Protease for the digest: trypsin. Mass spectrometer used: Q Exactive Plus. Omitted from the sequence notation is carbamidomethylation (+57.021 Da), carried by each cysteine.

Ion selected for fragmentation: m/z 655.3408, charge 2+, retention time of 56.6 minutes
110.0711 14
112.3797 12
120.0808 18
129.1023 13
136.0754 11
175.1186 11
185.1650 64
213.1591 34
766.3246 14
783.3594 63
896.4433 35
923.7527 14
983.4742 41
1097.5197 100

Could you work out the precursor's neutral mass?
That works out to 1308.667 Da: (m/z − 1.00728) × 2.

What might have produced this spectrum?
{"VINSIQTSEYR": "very high, 99%"}

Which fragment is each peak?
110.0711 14 ?
112.3797 12 ?
120.0808 18 ?
129.1023 13 ?
136.0754 11 Imm-Y
175.1186 11 y1
185.1650 64 a2
213.1591 34 b2
766.3246 14 ?
783.3594 63 y6
896.4433 35 y7
923.7527 14 ?
983.4742 41 y8
1097.5197 100 y9